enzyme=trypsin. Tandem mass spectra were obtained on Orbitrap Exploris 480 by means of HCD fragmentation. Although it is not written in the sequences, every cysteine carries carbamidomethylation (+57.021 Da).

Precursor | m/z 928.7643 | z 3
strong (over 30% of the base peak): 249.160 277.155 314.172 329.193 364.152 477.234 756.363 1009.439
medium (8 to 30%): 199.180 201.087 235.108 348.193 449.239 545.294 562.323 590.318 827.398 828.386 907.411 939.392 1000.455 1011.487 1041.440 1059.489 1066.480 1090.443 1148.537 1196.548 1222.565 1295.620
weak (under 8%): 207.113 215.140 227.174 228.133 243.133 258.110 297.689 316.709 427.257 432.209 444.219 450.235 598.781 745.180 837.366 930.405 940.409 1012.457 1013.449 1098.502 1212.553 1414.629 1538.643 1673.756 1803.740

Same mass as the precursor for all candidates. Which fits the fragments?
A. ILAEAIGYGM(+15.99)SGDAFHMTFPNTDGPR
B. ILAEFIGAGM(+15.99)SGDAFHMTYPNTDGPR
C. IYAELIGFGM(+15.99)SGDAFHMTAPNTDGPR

Answer: C
Matched fragment ions of the b and y series: 5 for A, 5 for B and 16 for C.

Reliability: very strong
Fragment annotation: 329.193 -> y3; 756.363 -> y7; 477.234 -> b4; 249.160 -> a2; 277.155 -> b2; 364.152 -> int(YAE); 1009.439 -> y20-64^2+; 314.172 -> int(AEL); 1059.489 -> y10; 1196.548 -> y11; 827.398 -> y8; 1041.440 -> y20^2+; 348.193 -> b3; 235.108 -> int(YA); 201.087 -> int(AE); 199.180 -> int(LI-28); 590.318 -> b5; 449.239 -> a4; 939.392 -> y18^2+; 562.323 -> a5; 207.113 -> int(YA-28); 1414.629 -> y13; 1673.756 -> y16; 837.366 -> y16^2+; 1803.740 -> y17-17; 215.140 -> int(EL-28); 444.219 -> y4; 598.781 -> y11^2+; 227.174 -> int(LI); 243.133 -> int(EL); 427.257 -> int(AELI); 930.405 -> y18-18^2+